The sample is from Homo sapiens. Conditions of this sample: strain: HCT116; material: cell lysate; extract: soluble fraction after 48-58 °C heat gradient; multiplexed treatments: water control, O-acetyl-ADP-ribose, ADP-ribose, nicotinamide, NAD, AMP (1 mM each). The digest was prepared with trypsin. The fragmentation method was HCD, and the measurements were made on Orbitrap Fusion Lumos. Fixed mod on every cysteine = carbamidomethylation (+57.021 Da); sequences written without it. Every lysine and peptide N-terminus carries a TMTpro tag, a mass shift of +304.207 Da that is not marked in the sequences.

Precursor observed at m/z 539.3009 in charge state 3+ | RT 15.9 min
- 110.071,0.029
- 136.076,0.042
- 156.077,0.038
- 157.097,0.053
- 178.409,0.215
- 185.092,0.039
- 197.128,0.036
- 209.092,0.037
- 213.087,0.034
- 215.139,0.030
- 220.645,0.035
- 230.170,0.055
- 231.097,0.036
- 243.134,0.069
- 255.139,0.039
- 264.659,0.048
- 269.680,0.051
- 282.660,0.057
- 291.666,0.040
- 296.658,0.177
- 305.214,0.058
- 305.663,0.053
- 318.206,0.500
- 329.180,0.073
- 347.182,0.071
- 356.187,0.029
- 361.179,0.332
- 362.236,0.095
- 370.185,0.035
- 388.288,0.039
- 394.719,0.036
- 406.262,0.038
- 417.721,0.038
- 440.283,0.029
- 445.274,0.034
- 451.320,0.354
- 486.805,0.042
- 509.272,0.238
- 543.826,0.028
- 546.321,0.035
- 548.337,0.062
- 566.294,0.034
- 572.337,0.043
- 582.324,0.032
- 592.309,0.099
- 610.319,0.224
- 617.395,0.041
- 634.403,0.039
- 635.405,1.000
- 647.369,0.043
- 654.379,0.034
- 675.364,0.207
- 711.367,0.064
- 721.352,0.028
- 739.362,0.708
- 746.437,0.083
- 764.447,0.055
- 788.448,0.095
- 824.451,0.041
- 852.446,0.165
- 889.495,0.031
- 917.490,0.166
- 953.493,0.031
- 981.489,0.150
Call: GM[Oxidation]TELEPSK
How sure: secure
Other candidates: -
PTMs: oxidation on M2 | Theoretical neutral mass: 1614.8784 Da | Matched intensity: 71% | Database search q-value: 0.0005 | Protein: Zinc transporter ZIP10 (SLC39A10, Q9ULF5) | Protein's organism: Homo sapiens | Precursor neutral mass: 1614.881 Da | Stretches of unproven order: none
Fragment assignments: 157.097 [PS-CO internal] | 185.092 [PS internal] | 213.087 [TE-H2O internal] | 215.139 [EL-CO internal] | 231.097 [TE internal] | 243.134 [EL internal] | 269.680 [y2(2+)] | 305.214 [cleaved tag] | 318.206 [y3(2+)] | 362.236 [b1] | 445.274 [b2-CH4SO] | 451.320 [y1] | 509.272 [b2] | 546.321 [b3-CH4SO] | 582.324 [a3] | 592.309 [b3-H2O] | 610.319 [b3] | 617.395 [y3-H2O] | 635.405 [y3] | 675.364 [b4-CH4SO] | 711.367 [a4] | 721.352 [b4-H2O] | 739.362 [b4] | 746.437 [y4-H2O] | 764.447 [y4] | 788.448 [b5-CH4SO] | 824.451 [a5] | 852.446 [b5] | 917.490 [b6-CH4SO] | 953.493 [a6] | 981.489 [b6]